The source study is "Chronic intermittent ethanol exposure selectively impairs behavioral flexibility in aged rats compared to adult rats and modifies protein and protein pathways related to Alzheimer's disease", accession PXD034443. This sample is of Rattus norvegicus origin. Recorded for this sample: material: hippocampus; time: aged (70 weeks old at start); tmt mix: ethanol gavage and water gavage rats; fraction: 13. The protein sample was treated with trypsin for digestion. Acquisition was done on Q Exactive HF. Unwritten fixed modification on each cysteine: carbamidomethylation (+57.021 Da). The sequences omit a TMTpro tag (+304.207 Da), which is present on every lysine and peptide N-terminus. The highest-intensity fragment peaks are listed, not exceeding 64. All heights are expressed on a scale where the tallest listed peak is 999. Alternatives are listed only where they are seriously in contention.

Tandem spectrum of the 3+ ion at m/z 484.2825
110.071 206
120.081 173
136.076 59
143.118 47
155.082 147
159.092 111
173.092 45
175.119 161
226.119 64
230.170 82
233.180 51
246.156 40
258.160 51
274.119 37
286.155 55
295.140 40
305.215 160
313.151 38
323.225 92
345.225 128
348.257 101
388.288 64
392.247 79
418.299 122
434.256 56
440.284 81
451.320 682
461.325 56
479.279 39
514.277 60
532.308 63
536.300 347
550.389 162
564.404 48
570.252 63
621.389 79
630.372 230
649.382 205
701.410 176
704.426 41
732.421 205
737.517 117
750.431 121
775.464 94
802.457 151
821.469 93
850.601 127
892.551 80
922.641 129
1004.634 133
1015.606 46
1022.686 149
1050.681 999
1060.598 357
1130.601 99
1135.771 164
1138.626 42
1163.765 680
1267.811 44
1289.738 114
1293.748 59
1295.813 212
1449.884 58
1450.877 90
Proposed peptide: SSGLTAVWVAR
Assignment confidence: 99%
Precursor error: -0.5 ppm
Share of listed intensity explained: 27%
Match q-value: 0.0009
From protein: Coatomer subunit alpha (Copa, G3V6T1)
Protein's organism: Rattus norvegicus
Neutral mass: 1449.826 Da
Fragment annotation: 175.12: y1, 246.16: y2, 345.23: y3, 630.37: y5, 701.41: y6, 802.46: y7, 392.25: b1, 479.28: b2, 536.30: b3, 649.38: b4, 750.43: b5, 821.47: b6, 514.28: y4-NH3, 732.42: b5-H2O, 621.39: a4, 159.09: imm. W, 305.22: whole tag